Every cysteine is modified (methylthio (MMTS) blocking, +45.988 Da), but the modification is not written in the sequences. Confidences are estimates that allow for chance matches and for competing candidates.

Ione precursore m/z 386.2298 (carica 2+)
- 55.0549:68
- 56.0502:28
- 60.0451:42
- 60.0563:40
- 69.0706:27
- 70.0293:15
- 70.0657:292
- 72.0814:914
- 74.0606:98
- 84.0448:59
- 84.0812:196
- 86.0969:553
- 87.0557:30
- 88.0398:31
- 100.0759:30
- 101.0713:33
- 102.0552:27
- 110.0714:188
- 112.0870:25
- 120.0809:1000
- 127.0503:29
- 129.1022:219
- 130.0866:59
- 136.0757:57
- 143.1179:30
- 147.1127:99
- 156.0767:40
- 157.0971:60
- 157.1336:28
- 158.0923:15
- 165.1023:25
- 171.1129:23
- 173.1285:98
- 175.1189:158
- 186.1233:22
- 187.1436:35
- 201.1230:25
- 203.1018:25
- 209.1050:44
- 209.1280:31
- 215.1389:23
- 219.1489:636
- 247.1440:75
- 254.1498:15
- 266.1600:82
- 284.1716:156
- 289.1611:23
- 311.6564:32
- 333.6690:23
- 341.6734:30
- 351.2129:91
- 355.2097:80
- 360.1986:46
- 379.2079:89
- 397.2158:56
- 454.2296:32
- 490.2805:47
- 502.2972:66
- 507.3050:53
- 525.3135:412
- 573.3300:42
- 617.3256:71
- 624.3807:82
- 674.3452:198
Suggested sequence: FVGLAHK
Match confidence: firm
Close rivals: none close
Chemical formula: C37H58N10O8 | Cleavages seen: 5 of 6 | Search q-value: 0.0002 | Protein: Protein SEY1 (SEY1, Q99287) | Taxon: Saccharomyces cerevisiae | Residues whose order the peaks leave open: G3-L4
Identified fragments:
immonium F: 120.0809
immonium V: 72.0814
a2: 219.1489
immonium L/I: 86.0969
y5: 525.3135
y1-H2O: 129.1022
immonium K-NH3: 84.0812
immonium H: 110.0714
y2: 284.1716
y1: 147.1127
internal-GLAH: 379.2079
y6: 624.3807
y2-H2O: 266.1600
y3: 355.2097
b2: 247.1440
internal-VG: 157.0971
y1-NH3: 130.0866
internal-AH: 209.1050
internal-GL-CO: 143.1179
internal-GL: 171.1129

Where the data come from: Derived from Saccharomyces cerevisiae. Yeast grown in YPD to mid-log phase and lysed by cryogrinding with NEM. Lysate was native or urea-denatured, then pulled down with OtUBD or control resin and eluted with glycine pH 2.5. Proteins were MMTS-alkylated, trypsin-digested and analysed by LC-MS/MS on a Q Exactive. Conditions of this sample: material: whole cell lysate, affinity pulldown eluate; medium: YPD; time: mid-exponential phase. The peptides result from digestion with trypsin. Mass spectrometer used: Q Exactive.